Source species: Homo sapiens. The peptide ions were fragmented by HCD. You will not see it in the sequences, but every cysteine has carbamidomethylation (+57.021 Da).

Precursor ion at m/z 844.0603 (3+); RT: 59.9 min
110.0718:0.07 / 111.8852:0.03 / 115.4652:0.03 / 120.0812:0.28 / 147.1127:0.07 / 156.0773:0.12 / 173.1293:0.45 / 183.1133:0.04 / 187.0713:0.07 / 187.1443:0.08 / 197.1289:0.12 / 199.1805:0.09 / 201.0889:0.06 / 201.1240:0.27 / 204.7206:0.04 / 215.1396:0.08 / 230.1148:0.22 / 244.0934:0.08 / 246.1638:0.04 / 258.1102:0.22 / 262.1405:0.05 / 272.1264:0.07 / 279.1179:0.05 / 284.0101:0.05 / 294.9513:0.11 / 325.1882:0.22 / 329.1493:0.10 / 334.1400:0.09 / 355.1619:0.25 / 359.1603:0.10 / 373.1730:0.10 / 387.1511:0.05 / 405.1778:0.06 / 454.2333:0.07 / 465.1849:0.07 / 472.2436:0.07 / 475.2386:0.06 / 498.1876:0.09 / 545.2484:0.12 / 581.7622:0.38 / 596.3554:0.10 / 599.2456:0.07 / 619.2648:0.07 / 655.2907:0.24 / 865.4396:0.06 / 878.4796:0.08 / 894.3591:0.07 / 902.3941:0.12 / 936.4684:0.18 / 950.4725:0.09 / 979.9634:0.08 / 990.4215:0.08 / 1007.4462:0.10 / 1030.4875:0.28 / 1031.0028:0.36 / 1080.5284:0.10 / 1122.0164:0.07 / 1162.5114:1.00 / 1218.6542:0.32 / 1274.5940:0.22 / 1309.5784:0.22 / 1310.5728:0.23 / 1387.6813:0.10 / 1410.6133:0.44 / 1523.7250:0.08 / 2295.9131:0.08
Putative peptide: ITQEAGEFMITFPYGYHAGFNH (confidence 0.90)
Elemental formula: C118H160N28O33S; Precursor mass error: +6.6 ppm; Bond coverage: 9 of 21; Residues whose order the peaks leave open: I1-T2, Q3-E4, A5-M9, P13-Y14, G15-H17, A18-N21
Matched peaks: 1162.5114 is y10, 1410.6133 is y12, 581.7622 is y10 2+, 120.0812 is Imm-F, 655.2907 is y11 2+, 1310.5728 is y11 isotope, 325.1882 is b3-H2O, 258.1102 is internal QE, 230.1148 is internal TQ, 1309.5784 is y11, 156.0773 is y1, 197.1289 is b2-H2O, 902.3941 is y8, 545.2484 is y5, 1007.4462 is b9, 359.1603 is internal TQE, 329.1493 is internal QEA, 334.1400 is internal GEF, 1523.7250 is y13, 990.4215 is b9-NH3, 215.1396 is b2, 187.1443 is a2, 110.0718 is Imm-H, 454.2333 is b4-H2O, 472.2436 is b4, 1122.0164 is b20-H2O 2+, 465.1849 is internal GEFM, 187.0713 is internal GE, 405.1778 is internal AGEF, 201.0889 is internal EA, 387.1511 is internal EAGE, 279.1179 is internal FM